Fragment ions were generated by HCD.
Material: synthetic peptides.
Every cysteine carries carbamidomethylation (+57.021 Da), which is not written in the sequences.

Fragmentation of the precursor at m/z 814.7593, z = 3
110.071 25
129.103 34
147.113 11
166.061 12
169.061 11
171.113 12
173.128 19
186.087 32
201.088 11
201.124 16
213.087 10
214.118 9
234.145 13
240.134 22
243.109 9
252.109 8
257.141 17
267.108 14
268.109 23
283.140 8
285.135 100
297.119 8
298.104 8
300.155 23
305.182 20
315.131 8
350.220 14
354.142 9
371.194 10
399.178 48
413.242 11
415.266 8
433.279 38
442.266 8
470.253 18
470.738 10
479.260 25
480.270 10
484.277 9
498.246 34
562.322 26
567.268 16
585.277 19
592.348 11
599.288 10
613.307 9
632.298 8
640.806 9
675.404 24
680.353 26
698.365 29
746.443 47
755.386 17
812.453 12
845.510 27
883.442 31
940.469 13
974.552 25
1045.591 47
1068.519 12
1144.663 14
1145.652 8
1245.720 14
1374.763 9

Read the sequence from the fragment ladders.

Precursor (3+) at m/z 814.7593: neutral mass 2441.256 Da.

In the y series, reading runs from the C-terminus and begins at water plus a proton (19.018):
y1 147.113: +128.095 = K
y2 234.145: +87.032 = S
y3 305.182: +71.037 = A
y4 433.279: +128.097 = K
y5 562.322: +129.043 = E
y6 675.404: +113.082 = L/I
y7 746.443: +71.039 = A
y8 845.510: +99.067 = V
y9 974.552: +129.042 = E
y10 1045.591: +71.039 = A
y11 1144.663: +99.072 = V
y12 1245.720: +101.057 = T
y13 1374.763: +129.043 = E
Subtract the last y ion from the whole peptide (MH+): 1067.50 = a gap (residues unknown)

b ladder as read from the N-terminus, with a proton (1.007) as the base:
b2 285.135: +284.128 = maybe F + H; order not shown
b3 399.178: +114.043 = N
b4 498.246: +99.068 = V
b5 585.277: +87.031 = S
b6 698.365: +113.088 = L/I
b7 755.386: +57.021 = G
b8 883.442: +128.056 = Q
b9 940.469: +57.027 = G
b10 1068.519: +128.050 = Q

Putting the steps together: [284.128]NVSLGQGQETVAEVALEKASK. This is not a full sequence. L is written for L/I.

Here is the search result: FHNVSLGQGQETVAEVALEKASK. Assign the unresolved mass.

- FH: calculated 284.127, observed 284.128
Calculated mass 2441.255 Da; observed 2441.256 Da.

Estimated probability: 0.99
Identified fragments: y1 = 147.113, y2 = 234.145, y3 = 305.182, y4 = 433.279, y5 = 562.322, y6 = 675.404, y7 = 746.443, y8 = 845.510, y9 = 974.552, y10 = 1045.591, y11 = 1144.663, y12 = 1245.720, y13 = 1374.763, b2 = 285.135, b3 = 399.178, b4 = 498.246, b5 = 585.277, b6 = 698.365, b7 = 755.386, b8 = 883.442, b9 = 940.469, b9++ = 470.738, b10 = 1068.519, b11++ = 599.288, y1-H2O = 129.103, y4-H2O = 415.266, y9-NH3++ = 479.260, b5-H2O = 567.268, b6-H2O = 680.353, b12-H2O++ = 640.806, a2 = 257.141, a4 = 470.253, int(LG) = 171.113, int(SL-CO) = 173.128, int(GQ) = 186.087, int(AE) = 201.088, int(SL) = 201.124, int(NV) = 214.118, int(GQG) = 243.109, int(HN) = 252.109, int(GQE-H2O) = 297.119, int(VAE) = 300.155, int(GQE) = 315.131, int(AEVA) = 371.194, int(EVAL) = 413.242, int(ALEK) = 442.266, imm H = 110.071